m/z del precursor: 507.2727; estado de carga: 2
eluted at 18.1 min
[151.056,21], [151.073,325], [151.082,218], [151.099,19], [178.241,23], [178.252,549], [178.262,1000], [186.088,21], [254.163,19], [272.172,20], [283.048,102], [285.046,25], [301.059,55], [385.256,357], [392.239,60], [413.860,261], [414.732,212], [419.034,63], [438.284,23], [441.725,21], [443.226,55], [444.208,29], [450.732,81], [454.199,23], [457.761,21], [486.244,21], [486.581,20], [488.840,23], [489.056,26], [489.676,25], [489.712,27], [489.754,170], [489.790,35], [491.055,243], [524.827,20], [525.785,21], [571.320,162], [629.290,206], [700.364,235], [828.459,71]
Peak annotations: 186.088: b2 | 385.256: y3 | 414.732: y7++ | 441.725: b8++ | 443.226: b4 | 444.208: internal-KEGE | 571.320: y5 | 629.290: b6 | 700.364: y6 | 828.459: y7
Matches:
1) GQKEGEPRI (high)
Mods: none | Formula: C42H72N14O15 | Backbone bonds with an ion: 5 of 8 | Species: Homo sapiens

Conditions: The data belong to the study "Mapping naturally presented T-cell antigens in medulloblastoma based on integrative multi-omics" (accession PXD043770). Sample origin: Homo sapiens. Sample details: material: brain tumor tissue; clinical group: medulloblastoma; extract: HLA class I immunoprecipitation (W6/32). Measurement was carried out with no protease digestion. MS instrument: Orbitrap Fusion Lumos | fragmentation: CID.